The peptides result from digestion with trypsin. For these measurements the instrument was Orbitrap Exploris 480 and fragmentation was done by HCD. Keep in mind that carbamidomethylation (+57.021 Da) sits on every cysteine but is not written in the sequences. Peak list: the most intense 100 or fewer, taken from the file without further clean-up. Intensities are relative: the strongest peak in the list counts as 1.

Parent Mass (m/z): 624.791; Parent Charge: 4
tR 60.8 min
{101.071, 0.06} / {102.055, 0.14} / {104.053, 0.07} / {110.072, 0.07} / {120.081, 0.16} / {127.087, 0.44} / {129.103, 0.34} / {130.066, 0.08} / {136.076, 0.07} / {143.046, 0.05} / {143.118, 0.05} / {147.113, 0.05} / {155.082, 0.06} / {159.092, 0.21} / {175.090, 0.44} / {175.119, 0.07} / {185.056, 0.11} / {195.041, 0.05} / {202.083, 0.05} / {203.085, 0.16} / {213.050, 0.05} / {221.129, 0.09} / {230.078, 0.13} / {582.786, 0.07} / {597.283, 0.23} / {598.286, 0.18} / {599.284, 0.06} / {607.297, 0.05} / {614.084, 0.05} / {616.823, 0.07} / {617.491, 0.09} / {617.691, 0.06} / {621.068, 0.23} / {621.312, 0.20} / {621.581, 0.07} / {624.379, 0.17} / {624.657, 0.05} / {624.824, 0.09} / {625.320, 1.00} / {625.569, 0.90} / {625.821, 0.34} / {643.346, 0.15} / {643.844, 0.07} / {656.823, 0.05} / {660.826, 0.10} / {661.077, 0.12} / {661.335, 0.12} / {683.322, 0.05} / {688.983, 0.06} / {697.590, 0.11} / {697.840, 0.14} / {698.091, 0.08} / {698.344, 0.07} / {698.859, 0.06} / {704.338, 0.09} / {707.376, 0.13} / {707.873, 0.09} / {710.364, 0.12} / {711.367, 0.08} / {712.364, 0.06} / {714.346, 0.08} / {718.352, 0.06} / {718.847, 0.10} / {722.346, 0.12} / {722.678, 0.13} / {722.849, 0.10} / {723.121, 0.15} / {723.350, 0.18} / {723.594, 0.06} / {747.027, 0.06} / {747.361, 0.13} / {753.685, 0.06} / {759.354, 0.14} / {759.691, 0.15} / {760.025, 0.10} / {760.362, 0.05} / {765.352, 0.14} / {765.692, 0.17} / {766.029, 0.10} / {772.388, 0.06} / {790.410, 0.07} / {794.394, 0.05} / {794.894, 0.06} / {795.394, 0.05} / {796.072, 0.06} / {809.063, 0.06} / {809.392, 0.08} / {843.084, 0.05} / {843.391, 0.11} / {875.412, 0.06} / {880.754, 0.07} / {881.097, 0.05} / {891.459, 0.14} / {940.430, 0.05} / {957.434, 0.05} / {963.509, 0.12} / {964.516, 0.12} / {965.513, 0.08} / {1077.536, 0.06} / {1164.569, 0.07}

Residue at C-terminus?
Lysine, i.e. K.

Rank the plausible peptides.
AMETGKEGQEAAESWTEWAKEK (99%)

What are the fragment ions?
101.071	Q immonium
102.055	E immonium
104.053	M immonium
129.103	y1-H2O
130.066	y2-NH3++
147.113	y1
159.092	W immonium
175.090	a2
203.085	b2
221.129	y5+++
582.786	y9++
718.352	y12++
722.346	y19+++
722.678	y19+++ M+1
765.352	y20+++
765.692	y20+++ M+1
766.029	y20+++ M+2
790.410	y6
875.412	y15++
891.459	y7
1077.536	y8
1164.569	y9